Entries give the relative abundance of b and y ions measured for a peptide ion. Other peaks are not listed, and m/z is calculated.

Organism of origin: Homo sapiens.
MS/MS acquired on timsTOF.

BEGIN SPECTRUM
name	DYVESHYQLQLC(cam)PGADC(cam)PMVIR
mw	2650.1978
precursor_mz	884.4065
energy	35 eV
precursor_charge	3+
mass/charge	rel_int	assignment
288.203	44.1	y2
387.271	11.7	y3
511.714	28.1	b8++
518.312	46.3	y4
558.270	100.0	y10++
568.256	27.8	b9++
615.365	18.2	y5
632.286	57.7	b10++
638.286	33.1	y11++
688.828	21.4	b11++
694.828	19.9	y12++
731.299	27.4	b6
758.857	3.9	y13++
768.843	59.1	b12++
775.395	17.8	y6
815.399	29.9	y14++
845.880	6.4	b14++
881.399	39.1	b15++
890.422	10.3	y7
894.363	17.8	b7
961.459	11.4	y8
1018.481	20.6	y9
1022.421	17.4	b8
1115.534	56.6	y10
1135.505	19.9	b9
1137.527	20.6	y19++
1263.564	16.4	b10
1275.564	3.2	y11
1376.648	3.9	b11
1388.648	10.0	y12
1516.707	21.0	y13
1536.679	8.2	b12
END SPECTRUM

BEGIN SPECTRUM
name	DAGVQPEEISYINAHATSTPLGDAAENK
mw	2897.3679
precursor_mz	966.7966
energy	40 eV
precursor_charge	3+
mass/charge	rel_int	assignment
343.161	44.4	b4
471.220	62.4	b5
532.273	48.1	y5
741.863	96.2	y15++
848.402	51.9	b16++
939.442	6.8	b9
980.474	100.0	y19++
1037.016	67.7	y20++
1102.537	26.3	y11
1214.585	48.1	y23++
1278.614	81.2	y24++
END SPECTRUM

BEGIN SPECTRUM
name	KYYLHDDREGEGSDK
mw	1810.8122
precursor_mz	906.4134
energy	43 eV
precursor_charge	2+
mass/charge	rel_int	assignment
406.193	100.0	y4
568.313	98.9	b4
592.257	52.7	y6
721.300	83.9	y7
820.399	73.1	b6
877.401	32.3	y8
992.428	43.0	y9
1107.455	77.4	y10
1357.598	68.8	y12
END SPECTRUM

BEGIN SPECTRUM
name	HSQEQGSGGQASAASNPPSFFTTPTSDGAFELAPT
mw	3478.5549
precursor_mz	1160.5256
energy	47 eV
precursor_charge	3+
mass/charge	rel_int	assignment
530.282	56.0	y5
534.229	58.9	b11++
692.298	62.7	b15++
811.333	38.1	b8
963.422	100.0	b20++
1138.004	52.2	b23++
1497.631	59.7	b16
1632.229	40.3	b33++
END SPECTRUM

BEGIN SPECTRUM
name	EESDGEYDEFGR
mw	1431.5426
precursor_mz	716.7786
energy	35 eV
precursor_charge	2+
mass/charge	rel_int	assignment
232.140	37.2	y2
346.124	54.2	b3
379.209	33.5	y3
508.251	34.6	y4
518.173	26.6	b5
623.278	62.7	y5
647.216	41.5	b6
786.342	100.0	y6
915.384	4.8	y7
972.406	35.6	y8
1087.433	19.2	y9
1174.465	60.6	y10
END SPECTRUM

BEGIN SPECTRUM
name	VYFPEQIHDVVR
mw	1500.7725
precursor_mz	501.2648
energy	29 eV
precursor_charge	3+
mass/charge	rel_int	assignment
263.139	41.4	b2
313.174	38.2	y5++
488.283	59.2	y4
498.267	51.0	y8++
546.793	75.1	y9++
620.328	47.1	y10++
625.342	76.4	y5
738.426	100.0	y6
866.484	34.4	y7
995.527	50.3	y8
1092.580	7.6	y9
END SPECTRUM

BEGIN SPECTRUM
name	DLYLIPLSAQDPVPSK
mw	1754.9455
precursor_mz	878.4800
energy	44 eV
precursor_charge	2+
mass/charge	rel_int	assignment
331.198	18.8	y3
392.182	27.6	b3
505.266	100.0	b4
527.319	19.7	y5
618.350	16.6	b5
642.346	7.9	y6
841.441	17.6	y8
928.473	26.2	y9
1041.557	13.2	y10
1138.610	17.8	y11
1251.694	6.7	y12
END SPECTRUM

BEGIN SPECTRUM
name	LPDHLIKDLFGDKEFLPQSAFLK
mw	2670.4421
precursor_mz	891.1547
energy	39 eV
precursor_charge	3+
mass/charge	rel_int	assignment
260.197	100.0	y2
466.764	13.5	b8++
565.334	36.8	y5
576.314	33.7	b5
654.372	39.3	y11++
689.398	47.2	b6
746.912	33.7	b13++
790.446	44.2	y7
811.433	47.9	b14++
884.967	63.2	b15++
903.530	17.8	y8
927.985	47.9	y16++
932.520	36.8	b8
941.509	36.2	b16++
1050.598	42.3	y9
1105.117	31.9	y19++
1192.672	6.1	b10
1364.721	30.7	b12
END SPECTRUM

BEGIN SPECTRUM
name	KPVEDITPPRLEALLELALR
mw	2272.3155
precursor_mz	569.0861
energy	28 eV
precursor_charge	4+
mass/charge	rel_int	assignment
288.203	65.3	y2
325.223	77.9	b3
472.324	26.3	y4
569.293	90.5	b5
601.367	61.0	y5
682.377	50.5	b6
697.430	9.5	y12++
714.451	48.4	y6
723.901	100.0	b13++
745.956	40.0	y13++
780.443	93.7	b14++
783.425	57.9	b7
796.480	89.5	y14++
901.507	51.6	b16++
END SPECTRUM

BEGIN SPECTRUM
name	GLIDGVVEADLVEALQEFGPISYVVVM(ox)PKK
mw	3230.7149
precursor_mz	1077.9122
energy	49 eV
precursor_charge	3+
mass/charge	rel_int	assignment
490.286	85.7	y8++
533.802	100.0	y9++
555.314	16.3	b6
783.425	36.7	b8
869.466	62.6	y15++
979.565	71.4	y8
1066.597	12.9	y9
1075.582	87.7	y19++
1082.573	23.8	b11
1181.641	25.9	b12
1289.677	71.4	y23++
END SPECTRUM

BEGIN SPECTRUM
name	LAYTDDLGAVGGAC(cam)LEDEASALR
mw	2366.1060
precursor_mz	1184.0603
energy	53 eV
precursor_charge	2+
mass/charge	rel_int	assignment
446.272	50.0	y4
449.239	42.3	b4
564.266	75.0	b5
646.352	100.0	y6
792.377	21.2	b7
849.399	51.0	b8
890.421	55.8	y8
920.436	38.5	b9
1019.504	49.0	b10
1163.536	35.6	y10
1291.595	31.7	y12
1348.616	46.1	y13
1447.685	18.3	y14
END SPECTRUM

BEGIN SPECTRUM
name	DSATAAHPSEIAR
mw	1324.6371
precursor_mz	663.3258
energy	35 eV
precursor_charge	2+
mass/charge	rel_int	assignment
203.066	100.0	b2
359.240	28.2	y3
446.188	33.5	b5
517.225	62.4	b6
575.315	31.2	y5
654.284	31.8	b7
672.367	81.2	y6
809.426	58.3	y7
880.464	51.2	y8
951.501	14.1	y9
967.412	24.1	b10
1052.548	23.5	y10
END SPECTRUM